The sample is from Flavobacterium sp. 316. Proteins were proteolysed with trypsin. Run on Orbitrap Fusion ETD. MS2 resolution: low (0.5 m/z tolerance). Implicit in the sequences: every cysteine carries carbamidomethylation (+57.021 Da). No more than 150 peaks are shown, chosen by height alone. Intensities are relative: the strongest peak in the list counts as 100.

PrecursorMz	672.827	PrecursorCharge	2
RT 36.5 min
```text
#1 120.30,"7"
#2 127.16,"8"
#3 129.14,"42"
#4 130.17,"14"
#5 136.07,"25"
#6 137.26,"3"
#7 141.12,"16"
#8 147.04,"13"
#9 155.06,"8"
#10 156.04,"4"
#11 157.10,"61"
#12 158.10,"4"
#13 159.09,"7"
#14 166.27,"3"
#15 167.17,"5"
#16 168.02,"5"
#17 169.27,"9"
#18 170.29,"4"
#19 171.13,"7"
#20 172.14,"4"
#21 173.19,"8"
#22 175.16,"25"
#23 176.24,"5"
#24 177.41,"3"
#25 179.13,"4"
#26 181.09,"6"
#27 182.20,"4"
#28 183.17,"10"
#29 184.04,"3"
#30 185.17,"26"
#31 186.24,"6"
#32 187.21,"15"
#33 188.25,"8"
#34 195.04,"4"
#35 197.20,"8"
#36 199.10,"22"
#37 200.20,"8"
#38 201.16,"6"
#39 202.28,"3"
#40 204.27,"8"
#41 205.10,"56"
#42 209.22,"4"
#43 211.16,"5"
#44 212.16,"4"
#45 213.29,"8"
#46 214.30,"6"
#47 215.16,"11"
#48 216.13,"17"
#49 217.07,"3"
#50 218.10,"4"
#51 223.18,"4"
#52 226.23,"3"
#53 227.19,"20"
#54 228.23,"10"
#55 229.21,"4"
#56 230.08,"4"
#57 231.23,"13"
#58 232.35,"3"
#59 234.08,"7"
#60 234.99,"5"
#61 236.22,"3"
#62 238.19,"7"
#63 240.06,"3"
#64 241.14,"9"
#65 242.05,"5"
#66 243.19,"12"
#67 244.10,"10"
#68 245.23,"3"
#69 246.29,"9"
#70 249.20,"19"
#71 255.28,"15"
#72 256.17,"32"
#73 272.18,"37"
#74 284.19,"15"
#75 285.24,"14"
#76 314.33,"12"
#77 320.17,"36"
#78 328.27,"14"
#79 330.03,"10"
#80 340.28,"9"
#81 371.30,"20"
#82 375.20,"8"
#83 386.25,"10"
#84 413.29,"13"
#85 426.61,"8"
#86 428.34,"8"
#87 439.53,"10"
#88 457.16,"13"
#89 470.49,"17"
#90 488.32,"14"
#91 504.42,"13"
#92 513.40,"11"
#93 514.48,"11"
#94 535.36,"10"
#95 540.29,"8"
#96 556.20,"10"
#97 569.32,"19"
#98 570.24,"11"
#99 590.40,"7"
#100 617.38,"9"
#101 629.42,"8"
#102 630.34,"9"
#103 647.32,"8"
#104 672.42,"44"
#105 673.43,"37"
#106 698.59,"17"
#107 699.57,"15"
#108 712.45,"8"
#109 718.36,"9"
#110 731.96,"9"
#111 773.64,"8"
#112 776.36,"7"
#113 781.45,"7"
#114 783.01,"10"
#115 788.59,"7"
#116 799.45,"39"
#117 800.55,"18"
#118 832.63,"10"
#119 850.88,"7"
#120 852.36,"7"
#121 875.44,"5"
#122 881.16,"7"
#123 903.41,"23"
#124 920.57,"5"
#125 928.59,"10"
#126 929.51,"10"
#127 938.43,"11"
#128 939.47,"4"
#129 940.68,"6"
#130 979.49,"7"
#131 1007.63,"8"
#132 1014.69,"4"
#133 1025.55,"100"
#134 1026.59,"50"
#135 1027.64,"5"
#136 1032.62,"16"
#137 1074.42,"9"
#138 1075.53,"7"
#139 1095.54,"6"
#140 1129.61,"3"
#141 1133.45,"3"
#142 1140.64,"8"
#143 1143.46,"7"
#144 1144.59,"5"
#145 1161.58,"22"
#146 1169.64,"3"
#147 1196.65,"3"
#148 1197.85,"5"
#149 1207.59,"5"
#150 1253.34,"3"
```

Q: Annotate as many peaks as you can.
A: 175.16 is y1; 272.18 is y2; 371.30 is y3; 470.49 is y4; 569.32 is y5; 698.59 is y6; 799.45 is y7; 928.59 is y8; 1025.55 is y9; 513.40 is y9²⁺; 1140.64 is y10; 205.10 is b2; 320.17 is b3; 647.32 is b6; 776.36 is b7; 875.44 is b8; 157.10 is y1-H2O; 781.45 is y7-H2O; 1007.63 is y9-H2O; 800.55 is y7 isotope; 1026.59 is y9 isotope

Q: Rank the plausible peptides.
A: M(ox)GDPETEVVVPR
Probability correct: 0.99